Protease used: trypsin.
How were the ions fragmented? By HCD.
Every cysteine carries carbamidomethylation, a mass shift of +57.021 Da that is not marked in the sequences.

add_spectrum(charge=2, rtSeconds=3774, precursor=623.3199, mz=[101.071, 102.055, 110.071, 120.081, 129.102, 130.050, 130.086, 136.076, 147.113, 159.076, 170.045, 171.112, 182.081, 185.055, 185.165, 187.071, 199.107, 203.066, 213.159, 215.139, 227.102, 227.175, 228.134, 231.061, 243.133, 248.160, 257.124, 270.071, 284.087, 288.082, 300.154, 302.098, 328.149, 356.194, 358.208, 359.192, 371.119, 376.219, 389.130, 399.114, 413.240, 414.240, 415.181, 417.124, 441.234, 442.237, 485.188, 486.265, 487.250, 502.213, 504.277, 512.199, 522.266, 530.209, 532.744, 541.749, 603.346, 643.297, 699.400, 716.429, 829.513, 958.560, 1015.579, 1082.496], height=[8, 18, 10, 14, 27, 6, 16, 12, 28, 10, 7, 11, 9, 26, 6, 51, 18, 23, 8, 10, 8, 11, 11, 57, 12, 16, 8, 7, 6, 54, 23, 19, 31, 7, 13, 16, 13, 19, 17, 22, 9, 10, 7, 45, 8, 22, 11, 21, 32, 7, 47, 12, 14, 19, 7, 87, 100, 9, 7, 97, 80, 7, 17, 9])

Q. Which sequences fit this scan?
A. DDGELLVQQTK (prob. 99%)

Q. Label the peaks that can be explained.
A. y1 +K at 147.113 | y2 +T at 248.160 | y3 +Q at 376.219 | y4 +Q at 504.277 | y5 +V at 603.346 | y6 +L at 716.429 | y7 +L at 829.513 | y8 +E at 958.560 | y9 +G at 1015.579 | b2 +DD at 231.061 | b3 +G at 288.082 | b4 +E at 417.124 | b5 +L at 530.209 | b6 +L at 643.297 | y1-H2O at 129.102 | y1-NH3 at 130.086 | y3-H2O at 358.208 | y3-NH3 at 359.192 | y4-H2O at 486.265 | y4-NH3 at 487.250 | y6-NH3 at 699.400 | b3-H2O at 270.071 | b4-H2O at 399.114 | b5-H2O at 512.199 | b10-NH3 at 1082.496 | a2 at 203.066 | a4 at 389.130 | a5 at 502.213 | int GE-CO at 159.076 | int LV-CO at 185.165 | int GE at 187.071 | int LV at 213.159 | int EL-CO at 215.139 | int LL at 227.175 | int VQ at 228.134 | int EL at 243.133 | int QQ at 257.124 | int DGE-H2O at 284.087 | int GEL at 300.154 | int DGE at 302.098 | int VQQ at 356.194 | int GELL at 413.240 | int DGEL at 415.181 | imm. Q at 101.071 | imm. E at 102.055

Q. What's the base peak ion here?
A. The peak at m/z 603.346 belongs to y5, i.e. the last 5 residues (VQQTK), charge 1+.

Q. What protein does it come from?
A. Vesicle-fusing ATPase (NSF, P46459), residues 519 to 529.

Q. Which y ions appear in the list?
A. y1, y2, y3, y4, y5, y6, y7, y8 and y9.

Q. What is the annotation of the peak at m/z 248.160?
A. m/z 248.160 is due to y2, that is, the last 2 residues (TK), charge 1+.